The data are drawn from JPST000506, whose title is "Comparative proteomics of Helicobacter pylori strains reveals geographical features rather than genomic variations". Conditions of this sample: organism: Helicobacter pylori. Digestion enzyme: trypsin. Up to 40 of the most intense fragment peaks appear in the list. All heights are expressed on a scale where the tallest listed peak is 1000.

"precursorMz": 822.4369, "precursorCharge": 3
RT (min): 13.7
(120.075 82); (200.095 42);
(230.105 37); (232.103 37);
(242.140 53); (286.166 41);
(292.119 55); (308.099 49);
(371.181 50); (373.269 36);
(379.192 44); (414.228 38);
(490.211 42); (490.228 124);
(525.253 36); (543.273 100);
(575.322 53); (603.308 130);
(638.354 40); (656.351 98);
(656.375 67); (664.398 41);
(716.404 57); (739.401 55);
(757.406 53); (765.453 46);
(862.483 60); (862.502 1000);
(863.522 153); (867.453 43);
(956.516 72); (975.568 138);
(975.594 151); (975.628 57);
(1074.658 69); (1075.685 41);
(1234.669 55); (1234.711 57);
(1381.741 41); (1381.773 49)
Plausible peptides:
  TALQELTQAQFC(cam)VIPTYQLLK: 99%
PTMs: carbamidomethylation on C12
Calculated mass: 2464.3036 Da
Source protein: Ribonuclease 3 (rnc, P56118)
Location: 171-191
Organism: Helicobacter pylori
Assignments:
(120.075 82) [unknown]; (200.095 42) [unknown];
(230.105 37) [unknown]; (232.103 37) [unknown];
(242.140 53) [unknown]; (286.166 41) [unknown];
(292.119 55) [unknown]; (308.099 49) [unknown];
(371.181 50) [unknown]; (373.269 36) [unknown];
(379.192 44) [unknown]; (414.228 38) [b4];
(490.211 42) [unknown]; (490.228 124) [int. PTYQ];
(525.253 36) [unknown]; (543.273 100) [b5];
(575.322 53) [unknown]; (603.308 130) [int. PTYQL];
(638.354 40) [b6-H2O]; (656.351 98) [b6];
(656.375 67) [unknown]; (664.398 41) [y5];
(716.404 57) [unknown]; (739.401 55) [b7-H2O];
(757.406 53) [b7]; (765.453 46) [y6];
(862.483 60) [unknown]; (862.502 1000) [y7];
(863.522 153) [unknown]; (867.453 43) [b8-H2O];
(956.516 72) [b9]; (975.568 138) [unknown];
(975.594 151) [y8]; (975.628 57) [unknown];
(1074.658 69) [y9]; (1075.685 41) [unknown];
(1234.669 55) [y10]; (1234.711 57) [unknown];
(1381.741 41) [y11]; (1381.773 49) [unknown]